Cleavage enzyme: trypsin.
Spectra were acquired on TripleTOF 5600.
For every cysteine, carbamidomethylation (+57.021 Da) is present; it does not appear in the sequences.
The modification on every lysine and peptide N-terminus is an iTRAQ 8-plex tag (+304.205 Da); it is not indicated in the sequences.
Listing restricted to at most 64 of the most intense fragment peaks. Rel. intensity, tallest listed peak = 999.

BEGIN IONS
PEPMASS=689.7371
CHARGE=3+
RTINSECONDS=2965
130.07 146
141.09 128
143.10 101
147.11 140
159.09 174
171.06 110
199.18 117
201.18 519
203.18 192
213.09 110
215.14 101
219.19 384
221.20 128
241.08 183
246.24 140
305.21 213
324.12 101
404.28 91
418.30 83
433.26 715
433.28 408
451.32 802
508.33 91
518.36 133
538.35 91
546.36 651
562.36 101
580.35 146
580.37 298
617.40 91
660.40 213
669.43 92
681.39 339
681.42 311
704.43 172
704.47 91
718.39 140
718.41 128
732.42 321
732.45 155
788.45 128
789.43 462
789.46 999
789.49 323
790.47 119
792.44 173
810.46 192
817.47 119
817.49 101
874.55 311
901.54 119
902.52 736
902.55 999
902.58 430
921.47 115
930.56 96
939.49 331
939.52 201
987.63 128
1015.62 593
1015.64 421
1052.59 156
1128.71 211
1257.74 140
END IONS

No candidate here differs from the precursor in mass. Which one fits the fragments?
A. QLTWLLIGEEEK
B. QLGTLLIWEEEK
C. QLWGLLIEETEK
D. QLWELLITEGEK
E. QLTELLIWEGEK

Option C, QLWGLLIEETEK. Count the b and y ions that match: 3 for A, 4 for B, 12 for C, 4 for D and 3 for E.

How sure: high
Assignments:
  789.46 b4
  902.55 b5
  451.32 y1
  546.36 b2
  1015.62 b6
  433.28 b1
  939.49 y5
  732.42 b3
  874.55 a5
  305.21 intact tag
  1128.71 b7
  810.46 y4
  159.09 W immonium
  792.44 y4-H2O
  704.43 a3
  1052.59 y6
  1257.74 b8
  518.36 a2
  987.63 a6
  921.47 y5-H2O